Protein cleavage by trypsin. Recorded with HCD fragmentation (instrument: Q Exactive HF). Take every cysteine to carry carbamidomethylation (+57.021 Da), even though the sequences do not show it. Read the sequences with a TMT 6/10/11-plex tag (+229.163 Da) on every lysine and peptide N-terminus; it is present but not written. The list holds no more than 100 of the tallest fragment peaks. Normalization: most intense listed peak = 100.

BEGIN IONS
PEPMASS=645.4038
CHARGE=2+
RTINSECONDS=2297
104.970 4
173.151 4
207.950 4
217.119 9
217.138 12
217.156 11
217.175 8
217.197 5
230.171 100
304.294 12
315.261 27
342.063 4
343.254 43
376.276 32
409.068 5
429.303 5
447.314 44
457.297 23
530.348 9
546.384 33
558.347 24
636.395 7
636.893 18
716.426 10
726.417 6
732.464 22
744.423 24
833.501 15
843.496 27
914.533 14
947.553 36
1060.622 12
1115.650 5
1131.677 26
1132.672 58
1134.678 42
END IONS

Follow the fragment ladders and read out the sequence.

Precursor m/z 645.4038, charge 2+, neutral mass 1288.793 Da.

y fragments, read from the C-terminus, starting with one water and one proton (19.018):
y1 376.276: +357.258 = K(+229.16)
y2 447.314: +71.038 = A
y3 546.384: +99.070 = V
y4 732.464: +186.080 = W
y5 833.501: +101.037 = T
y6 947.553: +114.052 = N
Delta (MH+ - last y): 342.25 = L/I with the terminal +229.16

b ladder, read from the N-terminal end, beginning with a proton (1.007):
b1 343.254: +342.247 = L/I with the terminal +229.16
b2 457.297: +114.043 = N
b3 558.347: +101.050 = T
b4 744.423: +186.076 = W
b5 843.496: +99.073 = V
b6 914.533: +71.037 = A
From the last b ion to the whole peptide (MH+ - H2O): 357.26 = K(+229.16)

The peptide that matches is INTWVAK, with a calculated mass of 1288.791 Da. Telling L from I takes more than these masses.

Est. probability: 0.99
Fragment annotation: 230.171 tag ion, 315.261 a1, 343.254 b1, 376.276 y1, 429.303 a2, 447.314 y2, 457.297 b2, 530.348 a3, 546.384 y3, 558.347 b3, 636.395 prec-H2O 2+, 636.893 prec-NH3 2+, 716.426 a4, 726.417 b4-H2O, 732.464 y4, 744.423 b4, 833.501 y5, 843.496 b5, 914.533 b6, 947.553 y6